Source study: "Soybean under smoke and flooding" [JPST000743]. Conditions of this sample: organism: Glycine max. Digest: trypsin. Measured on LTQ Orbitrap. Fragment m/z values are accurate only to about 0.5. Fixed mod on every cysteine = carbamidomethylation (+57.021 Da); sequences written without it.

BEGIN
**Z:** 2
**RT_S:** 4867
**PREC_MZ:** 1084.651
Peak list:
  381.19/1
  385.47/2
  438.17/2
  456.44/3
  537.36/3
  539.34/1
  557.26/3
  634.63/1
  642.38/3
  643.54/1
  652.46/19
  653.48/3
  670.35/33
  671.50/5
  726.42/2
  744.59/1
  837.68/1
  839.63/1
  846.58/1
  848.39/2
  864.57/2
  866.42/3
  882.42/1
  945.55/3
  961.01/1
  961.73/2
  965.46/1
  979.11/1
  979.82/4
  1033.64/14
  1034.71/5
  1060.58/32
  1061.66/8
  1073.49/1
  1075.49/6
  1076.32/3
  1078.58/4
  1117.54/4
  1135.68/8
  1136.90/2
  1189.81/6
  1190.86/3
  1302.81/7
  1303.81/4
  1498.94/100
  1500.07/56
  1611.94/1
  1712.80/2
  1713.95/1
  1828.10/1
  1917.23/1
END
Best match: ALGVDTIPVLVGPVTYLLLSK
Certainty: very likely
Modifications: none
Elemental formula: C103H174N22O28
Calculated mass: 2167.2868 Da
Cleavages seen: 7 of 20
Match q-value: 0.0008
Stretches of unproven order: A1-D5, P8-V9, P13-K21
Peak identities: 1033.64 y9; 1189.81 y11; 1302.81 y12; 1498.94 y14; 456.44 b5; 557.26 b6; 670.35 b7; 866.42 b9; 1078.58 b11; 1135.68 b12; 652.46 b7-18; 1060.58 b11-18; 1117.54 b12-18; 642.38 a7; 653.48 b7-18+i; 671.50 b7+i; 1034.71 y9+i; 1190.86 y11+i; 1500.07 y14+i